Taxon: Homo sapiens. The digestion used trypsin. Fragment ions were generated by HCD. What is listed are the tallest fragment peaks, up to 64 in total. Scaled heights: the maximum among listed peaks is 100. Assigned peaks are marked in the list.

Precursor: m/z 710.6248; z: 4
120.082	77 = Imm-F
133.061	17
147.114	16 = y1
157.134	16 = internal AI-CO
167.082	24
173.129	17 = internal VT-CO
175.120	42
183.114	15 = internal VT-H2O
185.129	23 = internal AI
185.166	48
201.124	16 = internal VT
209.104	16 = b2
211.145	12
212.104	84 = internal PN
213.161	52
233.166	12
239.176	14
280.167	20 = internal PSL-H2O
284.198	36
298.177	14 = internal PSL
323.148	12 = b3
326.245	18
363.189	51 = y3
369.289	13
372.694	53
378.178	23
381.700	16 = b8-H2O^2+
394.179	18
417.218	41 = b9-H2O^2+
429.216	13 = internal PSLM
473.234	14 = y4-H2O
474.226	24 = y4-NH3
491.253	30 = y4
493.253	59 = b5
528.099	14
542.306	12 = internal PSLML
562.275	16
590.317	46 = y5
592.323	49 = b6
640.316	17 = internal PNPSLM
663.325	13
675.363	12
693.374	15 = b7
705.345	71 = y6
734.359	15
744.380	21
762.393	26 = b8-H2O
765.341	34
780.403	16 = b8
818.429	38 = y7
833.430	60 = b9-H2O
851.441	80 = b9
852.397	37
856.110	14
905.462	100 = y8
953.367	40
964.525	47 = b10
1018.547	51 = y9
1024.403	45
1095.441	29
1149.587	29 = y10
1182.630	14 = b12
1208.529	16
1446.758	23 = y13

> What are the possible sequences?
AHNAVVTSAIFAPNPSLMLSLDVQSEK (99%)

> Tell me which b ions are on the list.
b2, b3, b5, b6, b7, b8, b9, b10 and b12.

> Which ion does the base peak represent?
The annotation at m/z 905.462 is y8, which stands for the last 8 residues (SLDVQSEK), charge 1+.